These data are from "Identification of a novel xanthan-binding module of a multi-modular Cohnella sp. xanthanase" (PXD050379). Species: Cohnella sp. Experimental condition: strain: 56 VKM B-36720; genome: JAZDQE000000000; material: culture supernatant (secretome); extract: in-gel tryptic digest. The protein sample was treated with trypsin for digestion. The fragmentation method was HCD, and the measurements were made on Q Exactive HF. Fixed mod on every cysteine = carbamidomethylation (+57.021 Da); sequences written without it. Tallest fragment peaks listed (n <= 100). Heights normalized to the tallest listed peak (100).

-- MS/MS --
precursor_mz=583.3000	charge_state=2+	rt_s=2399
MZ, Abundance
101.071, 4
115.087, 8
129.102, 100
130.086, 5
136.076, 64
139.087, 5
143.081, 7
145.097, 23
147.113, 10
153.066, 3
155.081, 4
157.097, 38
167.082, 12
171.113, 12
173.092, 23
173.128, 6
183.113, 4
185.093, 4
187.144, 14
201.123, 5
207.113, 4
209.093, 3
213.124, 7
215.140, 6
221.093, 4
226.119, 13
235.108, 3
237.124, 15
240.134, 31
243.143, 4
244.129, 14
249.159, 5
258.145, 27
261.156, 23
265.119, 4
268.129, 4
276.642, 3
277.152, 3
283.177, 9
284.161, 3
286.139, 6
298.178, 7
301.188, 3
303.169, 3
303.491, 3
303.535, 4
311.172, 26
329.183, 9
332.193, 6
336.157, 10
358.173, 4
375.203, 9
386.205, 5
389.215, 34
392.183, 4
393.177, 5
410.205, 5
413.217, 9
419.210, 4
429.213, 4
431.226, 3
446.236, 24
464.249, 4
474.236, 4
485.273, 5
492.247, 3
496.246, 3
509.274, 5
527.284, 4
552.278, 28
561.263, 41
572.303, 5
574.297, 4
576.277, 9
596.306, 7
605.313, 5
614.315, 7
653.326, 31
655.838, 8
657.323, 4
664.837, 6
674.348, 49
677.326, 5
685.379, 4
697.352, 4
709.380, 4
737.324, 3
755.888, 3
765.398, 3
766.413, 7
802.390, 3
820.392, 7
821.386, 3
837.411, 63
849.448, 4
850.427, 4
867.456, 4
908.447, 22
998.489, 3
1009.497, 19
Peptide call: GVTAYLDANNK, probability 0.99
Formula: C50H80N14O18 | Intensity explained: 64% | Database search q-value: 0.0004 | Source protein: Flagellar hook-associated protein 2 (fliD, A0ABT6TU16) | Order taken from the database: G1-V2
What each peak is: 129.102: a(2); 130.086: y(1)-NH3; 136.076: immonium Y; 139.087: b(2)-H2O; 145.097: TA-CO internal; 147.113: y(1); 155.081: TA-H2O internal; 157.097: b(2); 173.092: TA internal; 173.128: VT-CO internal; 183.113: VT-H2O internal; 201.123: VT internal; 207.113: AY-CO internal; 235.108: AY internal; 240.134: b(3)-H2O; 243.143: y(2)-H2O; 244.129: y(2)-NH3; 258.145: b(3); 261.156: y(2); 301.188: a(4); 311.172: b(4)-H2O; 329.183: b(4); 336.157: TAY internal; 358.173: y(3)-NH3; 375.203: y(3); 392.183: YLD internal; 410.205: y(7)-H2O++; 419.210: y(7)++; 429.213: y(4)-NH3; 446.236: y(4); 464.249: a(5); 474.236: b(5)-H2O; 492.247: b(5); 496.246: y(9)-H2O++; 561.263: y(5); 574.297: precursor-H2O++; 657.323: y(6)-NH3; 674.348: y(6); 820.392: y(7)-NH3; 837.411: y(7); 908.447: y(8); 1009.497: y(9)